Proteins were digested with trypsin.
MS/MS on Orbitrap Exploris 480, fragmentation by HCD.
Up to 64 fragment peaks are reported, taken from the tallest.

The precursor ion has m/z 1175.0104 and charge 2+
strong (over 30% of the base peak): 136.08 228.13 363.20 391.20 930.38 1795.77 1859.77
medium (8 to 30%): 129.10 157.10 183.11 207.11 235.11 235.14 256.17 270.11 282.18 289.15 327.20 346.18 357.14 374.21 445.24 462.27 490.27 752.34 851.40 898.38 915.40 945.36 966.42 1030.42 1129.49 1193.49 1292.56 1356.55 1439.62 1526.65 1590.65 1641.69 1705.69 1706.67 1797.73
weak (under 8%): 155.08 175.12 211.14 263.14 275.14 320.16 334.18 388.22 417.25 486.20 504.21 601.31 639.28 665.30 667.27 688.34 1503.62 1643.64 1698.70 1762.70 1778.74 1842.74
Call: GVAYVPGN(deam)SFYYDYSGANTM(ox)R
Assignment confidence: 99%
Mods: deamidation on N8 and oxidation on M20
Bonds covered: 15 of 20
Fragment ions: a2 (129.10), Y immonium (136.08), PG internal (155.08), b2 (157.10), y1 (175.12), AY-CO internal (207.11), b3 (228.13), AY internal (235.11), YV-CO internal (235.14), YV internal (263.14), PGN(deam) internal (270.11), VAY internal (334.18), PGN(deam)S internal (357.14), a4 (363.20), b4 (391.20), a5 (462.27), b5 (490.27), PGN(deam)SF internal (504.21), y6-CH4SO (601.31), y6 (665.30), PGN(deam)SFY internal (667.27), y7-CH4SO (688.34), y7 (752.34), y8-CH4SO (851.40), y16-CH4SO++ (898.38), y8 (915.40), y16++ (930.38), y9-CH4SO (966.42), y9 (1030.42), y10-CH4SO (1129.49), y10 (1193.49), y11-CH4SO (1292.56), y11 (1356.55), y12-CH4SO (1439.62), y12 (1503.62), y13-CH4SO (1526.65), y13 (1590.65), y14-CH4SO (1641.69), y15-CH4SO (1698.70), y14 (1705.69), y15 (1762.70), y16-NH3 (1842.74), y16 (1859.77)